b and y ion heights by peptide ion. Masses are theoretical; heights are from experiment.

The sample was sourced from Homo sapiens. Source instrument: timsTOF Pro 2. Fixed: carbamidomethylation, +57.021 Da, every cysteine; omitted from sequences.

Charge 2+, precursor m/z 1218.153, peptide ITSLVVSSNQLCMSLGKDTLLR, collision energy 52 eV
401.287 <54> [y3]
415.255 <100> [b4]
502.335 <55> [y4]
700.424 <31> [b7]
802.478 <13> [y7]
1002.594 <92> [y9]
1133.635 <72> [y10]
1293.665 <15> [y11]

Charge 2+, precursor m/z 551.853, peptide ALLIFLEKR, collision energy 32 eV
298.213 <11> [b3]
303.214 <46> [y2]
432.257 <45> [y3]
545.341 <71> [y4]
692.409 <52> [y5]
805.493 <100> [y6]
918.577 <64> [y7]

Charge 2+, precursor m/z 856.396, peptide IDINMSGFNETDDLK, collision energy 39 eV
260.197 <26> [y2]
342.202 <19> [b3]
375.224 <46> [y3]
456.245 <100> [b4]
490.251 <55> [y4]
587.286 <39> [b5]
591.298 <64> [y5]
674.318 <65> [b6]
720.341 <18> [y6]
834.384 <56> [y7]
878.408 <8> [b8]
981.452 <62> [y8]
1038.474 <46> [y9]
1121.493 <8> [b10]
1125.506 <59> [y10]
1222.541 <18> [b11]
1256.546 <65> [y11]
1370.589 <45> [y12]
1483.673 <8> [y13]
1598.700 <9> [y14]

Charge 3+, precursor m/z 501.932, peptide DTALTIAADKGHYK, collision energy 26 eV
288.119 <36> [b3]
445.230 <60> [y8++]
447.235 <82> [y3]
501.772 <60> [y9++]
504.257 <30> [y4]
552.296 <41> [y10++]
608.838 <100> [y11++]
632.352 <40> [y5]
644.356 <27> [y12++]
747.378 <32> [y6]
818.416 <41> [y7]
889.453 <29> [y8]
1002.537 <36> [y9]
1103.584 <18> [y10]

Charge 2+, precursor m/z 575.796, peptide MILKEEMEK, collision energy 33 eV
358.216 <100> [b3]
407.196 <81> [y3]
536.238 <52> [y4]
615.353 <16> [b5]
665.281 <83> [y5]
744.396 <17> [b6]
793.376 <38> [y6]
906.460 <33> [y7]
1019.544 <44> [y8]

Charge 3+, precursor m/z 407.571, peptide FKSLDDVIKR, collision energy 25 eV
303.214 <30> [y2]
373.214 <100> [y6++]
416.298 <67> [y3]
515.366 <30> [y4]
630.393 <35> [y5]
706.341 <53> [b6]
745.420 <57> [y6]
858.504 <57> [y7]

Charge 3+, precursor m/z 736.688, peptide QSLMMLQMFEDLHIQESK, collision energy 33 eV
234.145 <49> [y2]
329.182 <50> [b3]
363.187 <60> [y3]
371.198 <55> [y6++]
427.740 <32> [y7++]
460.222 <54> [b4]
485.254 <100> [y8++]
491.246 <46> [y4]
549.775 <55> [y9++]
591.263 <23> [b5]
604.330 <45> [y5]
623.309 <59> [y10++]
688.829 <40> [y11++]
704.347 <23> [b6]
741.389 <43> [y6]
752.859 <32> [y12++]
809.401 <8> [y13++]
854.473 <8> [y7]
874.921 <22> [y14++]
923.438 <8> [b15++]
940.441 <23> [y15++]
963.446 <27> [b8]
969.500 <22> [y8]
996.983 <20> [y16++]
1098.543 <32> [y9]
1245.611 <62> [y10]
1354.584 <29> [b11]
1376.651 <30> [y11]
1504.710 <28> [y12]
1617.794 <27> [y13]

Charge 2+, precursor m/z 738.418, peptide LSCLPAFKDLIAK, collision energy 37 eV
201.123 <53> [b2]
331.234 <17> [y3]
361.154 <54> [b3]
444.318 <6> [y4]
474.238 <29> [b4]
559.345 <21> [y5]
571.291 <39> [b5]
642.328 <22> [b6]
687.440 <17> [y6]
834.508 <28> [y7]
905.545 <19> [y8]
1002.598 <100> [y9]
1115.682 <16> [y10]
1145.602 <18> [b10]
1258.686 <22> [b11]
1275.713 <20> [y11]
1362.745 <5> [y12]

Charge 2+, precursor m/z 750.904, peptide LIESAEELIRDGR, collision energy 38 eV
232.140 <100> [y2]
347.167 <42> [y3]
356.218 <29> [b3]
443.250 <96> [b4]
503.268 <47> [y4]
514.287 <39> [b5]
643.330 <34> [b6]
729.437 <51> [y6]
772.372 <11> [b7]
858.479 <26> [y7]
885.456 <12> [b8]
998.540 <26> [b9]
1154.642 <11> [b10]
1269.668 <67> [b11]
1274.634 <36> [y11]
1326.690 <11> [b12]

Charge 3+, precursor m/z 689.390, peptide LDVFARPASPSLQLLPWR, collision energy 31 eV
286.171 <34> [y4++]
328.187 <47> [b3]
458.251 <93> [y3]
463.285 <17> [y7++]
475.255 <24> [b4]
479.261 <35> [b9++]
527.788 <30> [b10++]
546.292 <7> [b5]
571.304 <46> [b11++]
571.335 <100> [y4]
598.843 <22> [y10++]
627.846 <20> [b12++]
634.362 <18> [y11++]
684.419 <90> [y5]
691.875 <27> [b13++]
702.393 <22> [b6]
748.417 <30> [b14++]
760.938 <65> [y13++]
796.457 <30> [y14++]
812.478 <45> [y6]
869.991 <29> [y15++]
870.483 <37> [b8]
919.525 <17> [y16++]
925.562 <22> [y7]
957.515 <8> [b9]
977.039 <17> [y17++]
1012.594 <16> [y8]
1141.600 <19> [b11]
1254.684 <14> [b12]
1364.769 <16> [y12]
1382.743 <8> [b13]
1495.827 <37> [b14]

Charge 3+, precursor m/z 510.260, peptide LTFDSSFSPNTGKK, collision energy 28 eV
322.690 <66> [y6++]
433.277 <19> [y4]
477.234 <83> [b4]
483.256 <100> [y9++]
547.320 <61> [y5]
644.373 <42> [y6]
657.820 <31> [y12++]
731.405 <51> [y7]
878.473 <10> [y8]
965.505 <76> [y9]
1052.537 <20> [y10]
1167.564 <55> [y11]
1314.632 <19> [y12]